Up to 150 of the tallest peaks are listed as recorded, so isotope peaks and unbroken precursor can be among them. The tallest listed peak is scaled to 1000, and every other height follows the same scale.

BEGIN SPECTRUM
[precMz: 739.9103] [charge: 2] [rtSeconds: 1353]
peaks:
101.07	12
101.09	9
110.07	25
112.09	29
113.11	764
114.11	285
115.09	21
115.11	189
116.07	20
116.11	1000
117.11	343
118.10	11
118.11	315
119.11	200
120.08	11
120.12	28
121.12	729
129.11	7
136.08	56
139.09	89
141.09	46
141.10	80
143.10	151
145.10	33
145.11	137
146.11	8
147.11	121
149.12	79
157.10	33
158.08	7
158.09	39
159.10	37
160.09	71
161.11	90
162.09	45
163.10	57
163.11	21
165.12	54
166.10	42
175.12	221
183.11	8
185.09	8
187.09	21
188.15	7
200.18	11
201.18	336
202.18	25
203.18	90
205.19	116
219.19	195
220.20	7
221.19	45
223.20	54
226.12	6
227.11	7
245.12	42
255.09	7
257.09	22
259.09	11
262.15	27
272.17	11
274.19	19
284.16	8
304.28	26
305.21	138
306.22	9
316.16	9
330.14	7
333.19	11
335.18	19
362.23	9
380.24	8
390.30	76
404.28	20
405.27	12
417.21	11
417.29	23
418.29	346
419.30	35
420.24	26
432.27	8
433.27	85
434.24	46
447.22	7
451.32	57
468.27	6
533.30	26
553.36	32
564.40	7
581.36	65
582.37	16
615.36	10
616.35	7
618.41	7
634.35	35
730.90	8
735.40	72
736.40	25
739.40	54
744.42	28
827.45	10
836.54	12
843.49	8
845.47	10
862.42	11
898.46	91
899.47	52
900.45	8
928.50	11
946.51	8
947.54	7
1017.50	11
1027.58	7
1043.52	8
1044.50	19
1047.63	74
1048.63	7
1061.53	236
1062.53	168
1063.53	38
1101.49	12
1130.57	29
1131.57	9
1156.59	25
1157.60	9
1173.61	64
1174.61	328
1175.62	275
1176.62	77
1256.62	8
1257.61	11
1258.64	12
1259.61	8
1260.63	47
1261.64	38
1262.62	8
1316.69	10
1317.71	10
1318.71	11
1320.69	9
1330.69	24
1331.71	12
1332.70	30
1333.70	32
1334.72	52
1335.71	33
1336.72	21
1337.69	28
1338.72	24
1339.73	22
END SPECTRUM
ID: [+304.2054]-LYYTTVTASR
Probability: 99%
Competing matches: none close
Elemental formula: C60[13C]7H107N16[15N]O20
Theoretical neutral mass: 1477.8083 Da
Matched intensity: 59%
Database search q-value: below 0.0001
From protein: SH3 domain-binding glutamic acid-rich-like protein 3 (A0A3Q1ESK7)
Position in protein: 5-14
Species: Acanthochromis polyacanthus
Neutral mass: 1477.806 Da
Residues whose order the peaks leave open: none
Peak annotations: 175.12 [y1+]; 262.15 [y2+]; 333.19 [y3+]; 434.24 [y4+]; 533.30 [y5+]; 634.35 [y6+]; 735.40 [y7+]; 898.46 [y8+]; 1061.53 [y9+]; 418.29 [b1+]; 581.36 [b2+]; 744.42 [b3+]; 845.47 [b4+]; 946.51 [b5+]; 158.09 [y1-NH3+]; 245.12 [y2-NH3+]; 316.16 [y3-NH3+]; 417.21 [y4-NH3+]; 616.35 [y6-H2O+]; 1043.52 [y9-H2O+]; 1044.50 [y9-NH3+]; 827.45 [b4-H2O+]; 928.50 [b5-H2O+]; 1027.58 [b6-H2O+]; 390.30 [a1+]; 553.36 [a2+]; 730.90 [p-H2O++]; 112.09 [immonium R-NH3]; 129.11 [immonium R]; 136.08 [immonium Y]; 305.21 [intact tag]; 113.11 [tag reporter]; 114.11 [tag reporter]; 115.11 [tag reporter]; 116.11 [tag reporter]; 117.11 [tag reporter]; 118.10 [tag reporter]; 118.11 [tag reporter]; 119.11 [tag reporter]; 120.12 [tag reporter]; 121.12 [tag reporter]; 306.22 [intact tag isotope]; 419.30 [b1+ isotope]; 736.40 [y7+ isotope]; 899.47 [y8+ isotope]; 1062.53 [y9+ isotope]; 1063.53 [y9+ 2nd isotope]

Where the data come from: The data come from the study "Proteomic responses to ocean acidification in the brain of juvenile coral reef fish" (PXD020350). The specimen is from Acanthochromis polyacanthus. The proteins were cleaved with trypsin. These spectra were measured on Q Exactive HF.